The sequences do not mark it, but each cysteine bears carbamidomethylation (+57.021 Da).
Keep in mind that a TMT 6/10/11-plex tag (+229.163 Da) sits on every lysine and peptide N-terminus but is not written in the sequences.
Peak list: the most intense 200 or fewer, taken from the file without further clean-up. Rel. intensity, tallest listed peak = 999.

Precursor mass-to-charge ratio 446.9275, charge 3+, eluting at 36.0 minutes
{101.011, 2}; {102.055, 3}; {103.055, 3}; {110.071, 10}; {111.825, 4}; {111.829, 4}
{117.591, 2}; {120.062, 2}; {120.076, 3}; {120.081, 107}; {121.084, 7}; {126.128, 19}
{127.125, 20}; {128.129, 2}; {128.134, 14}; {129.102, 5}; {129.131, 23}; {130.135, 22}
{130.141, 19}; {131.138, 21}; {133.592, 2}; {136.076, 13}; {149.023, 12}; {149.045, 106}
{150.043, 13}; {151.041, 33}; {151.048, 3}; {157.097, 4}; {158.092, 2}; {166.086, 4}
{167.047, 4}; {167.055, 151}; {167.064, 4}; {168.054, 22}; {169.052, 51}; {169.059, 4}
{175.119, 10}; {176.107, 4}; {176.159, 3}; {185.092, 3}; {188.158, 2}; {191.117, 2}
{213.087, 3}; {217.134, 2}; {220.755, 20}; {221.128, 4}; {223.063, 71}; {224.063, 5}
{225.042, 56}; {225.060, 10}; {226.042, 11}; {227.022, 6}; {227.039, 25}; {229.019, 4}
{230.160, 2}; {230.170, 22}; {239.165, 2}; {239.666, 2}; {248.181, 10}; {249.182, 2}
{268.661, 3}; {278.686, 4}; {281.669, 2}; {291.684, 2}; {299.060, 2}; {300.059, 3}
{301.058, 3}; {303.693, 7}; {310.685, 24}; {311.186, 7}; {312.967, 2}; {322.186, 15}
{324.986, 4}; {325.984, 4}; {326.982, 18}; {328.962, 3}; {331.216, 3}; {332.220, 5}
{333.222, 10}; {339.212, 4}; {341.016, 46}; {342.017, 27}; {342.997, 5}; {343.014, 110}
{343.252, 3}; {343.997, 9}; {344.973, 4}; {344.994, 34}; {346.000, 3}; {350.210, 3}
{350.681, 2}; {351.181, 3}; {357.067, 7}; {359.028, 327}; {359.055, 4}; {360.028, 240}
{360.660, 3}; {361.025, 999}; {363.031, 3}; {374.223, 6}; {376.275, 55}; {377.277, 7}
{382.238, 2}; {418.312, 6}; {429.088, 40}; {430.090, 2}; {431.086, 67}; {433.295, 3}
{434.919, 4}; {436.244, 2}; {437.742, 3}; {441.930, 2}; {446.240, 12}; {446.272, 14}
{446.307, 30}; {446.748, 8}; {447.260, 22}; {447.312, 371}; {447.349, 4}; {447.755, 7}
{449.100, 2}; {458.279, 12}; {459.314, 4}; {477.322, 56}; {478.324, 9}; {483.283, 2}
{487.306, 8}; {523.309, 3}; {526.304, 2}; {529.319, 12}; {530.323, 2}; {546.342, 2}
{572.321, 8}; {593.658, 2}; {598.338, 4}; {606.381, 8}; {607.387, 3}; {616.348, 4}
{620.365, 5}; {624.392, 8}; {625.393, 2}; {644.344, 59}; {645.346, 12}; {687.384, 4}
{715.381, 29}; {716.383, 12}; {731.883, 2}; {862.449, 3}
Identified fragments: imm F 120.081, b4 644.344, y2 477.322, y1 376.275, b5 715.381, reporter ion 129.131, tag ion 230.170, reporter ion 130.135, reporter ion 131.138, reporter ion 127.125, reporter ion 126.128, reporter ion 130.141, reporter ion 128.134, b4 M+1 645.346, b2 458.279, b5 M+1 716.383, b3 529.319, y2 M+1 478.324, y3-H2O 606.381, y3 624.392, imm F M+1 121.084, y3-H2O++ 303.693, y1 M+1 377.277, a4 616.348, y2-H2O 459.314, a5 687.384, y4-H2O++ 339.212, y3-H2O M+1 607.387, b1 343.252, b6 862.449, y2-H2O++ 230.160, y2++ 239.165, b3 M+1 530.323, y3 M+1 625.393, reporter ion 128.129
Proposed sequence: LDADAFTK
Assignment confidence: probable
Other candidates: none found
Precursor error: +0.8 ppm
Share of listed intensity explained: 15%
Neutral mass: 1337.761 Da
Residues whose order the peaks leave open: none

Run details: The sample material stems from Oceanidesulfovibrio marinus. Experimental condition: run type: fraction series; strain: CS1; material: cells. The protease used was trypsin. Spectra were recorded on Q Exactive Plus using HCD fragmentation.